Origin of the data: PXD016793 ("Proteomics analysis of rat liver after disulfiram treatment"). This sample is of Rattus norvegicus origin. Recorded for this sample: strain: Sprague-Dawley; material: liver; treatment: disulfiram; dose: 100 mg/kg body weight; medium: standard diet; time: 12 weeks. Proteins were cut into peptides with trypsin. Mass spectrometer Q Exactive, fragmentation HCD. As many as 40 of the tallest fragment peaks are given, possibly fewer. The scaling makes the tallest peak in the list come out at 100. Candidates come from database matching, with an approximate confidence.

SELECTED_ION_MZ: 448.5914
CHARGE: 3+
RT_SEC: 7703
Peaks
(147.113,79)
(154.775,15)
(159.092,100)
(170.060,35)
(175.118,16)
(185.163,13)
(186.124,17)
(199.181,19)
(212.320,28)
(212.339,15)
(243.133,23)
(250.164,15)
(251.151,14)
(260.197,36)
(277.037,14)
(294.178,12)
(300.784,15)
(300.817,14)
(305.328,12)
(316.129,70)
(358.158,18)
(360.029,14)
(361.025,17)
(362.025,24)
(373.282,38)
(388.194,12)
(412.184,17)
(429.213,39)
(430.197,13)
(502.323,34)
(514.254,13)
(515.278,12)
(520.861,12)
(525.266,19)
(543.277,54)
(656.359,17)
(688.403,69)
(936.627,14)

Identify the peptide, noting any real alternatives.
1. GKEDLIWEILK, probability 99%

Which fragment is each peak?
159.092 [imm. W], 147.113 [y1], 316.129 [int(WE)], 688.403 [y5], 543.277 [b5], 429.213 [int(IWE)], 373.282 [y3], 260.197 [y2], 502.323 [y4], 243.133 [int(EI)], 525.266 [b5-H2O], 358.158 [int(EDL)], 186.124 [b2], 656.359 [b6], 412.184 [b4-H2O], 430.197 [b4], 515.278 [a5]

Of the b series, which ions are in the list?
b2, b4, b5 and b6.

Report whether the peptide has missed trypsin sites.
1; cleavage was missed after K2.

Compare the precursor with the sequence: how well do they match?
That is an error of +2.0 ppm, since the calculated m/z is 448.5905.

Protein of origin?
Serotransferrin (Tf, P12346), residues 277 to 287 (not unique: other genes encoding it, 1).